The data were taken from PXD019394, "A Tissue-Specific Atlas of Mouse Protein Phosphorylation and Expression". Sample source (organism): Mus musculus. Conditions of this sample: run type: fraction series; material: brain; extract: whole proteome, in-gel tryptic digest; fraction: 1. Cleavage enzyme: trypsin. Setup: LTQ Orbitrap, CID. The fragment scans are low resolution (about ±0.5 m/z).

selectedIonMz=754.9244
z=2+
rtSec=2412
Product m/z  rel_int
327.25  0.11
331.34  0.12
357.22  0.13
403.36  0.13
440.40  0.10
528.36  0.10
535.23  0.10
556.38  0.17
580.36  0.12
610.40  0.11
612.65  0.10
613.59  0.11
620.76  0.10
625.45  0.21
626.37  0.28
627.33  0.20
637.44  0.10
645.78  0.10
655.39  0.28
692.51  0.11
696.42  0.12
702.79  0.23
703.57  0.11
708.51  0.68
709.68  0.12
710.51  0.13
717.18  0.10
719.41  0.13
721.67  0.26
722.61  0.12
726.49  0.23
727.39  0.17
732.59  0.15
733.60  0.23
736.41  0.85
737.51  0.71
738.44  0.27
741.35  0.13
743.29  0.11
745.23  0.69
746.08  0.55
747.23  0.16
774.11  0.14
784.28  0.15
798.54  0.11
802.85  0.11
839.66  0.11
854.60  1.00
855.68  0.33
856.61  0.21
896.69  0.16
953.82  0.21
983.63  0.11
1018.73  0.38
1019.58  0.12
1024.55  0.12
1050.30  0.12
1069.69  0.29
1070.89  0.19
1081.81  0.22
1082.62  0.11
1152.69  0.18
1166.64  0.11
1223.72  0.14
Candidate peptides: {"D(+57.02)LAAGAVPANLKPSK": "50%", "(+57.02)-DLAAGAVPANLKPSK": "20%"}
Precursor neutral mass: 1507.834 Da
Ion assignments for the first candidate:
m/z 331.34: y(3)
m/z 854.60: y(8)
m/z 953.82: y(9)
m/z 1024.55: y(10)
m/z 1081.81: y(11)
m/z 1152.69: y(12)
m/z 1223.72: y(13)
m/z 612.65: y(13)^2+
m/z 357.22: b(3)
m/z 556.38: b(6)
m/z 655.39: b(7)
m/z 637.44: b(7)-H2O
m/z 528.36: a(6)
m/z 855.68: y(8) iso1
m/z 1082.62: y(11) iso1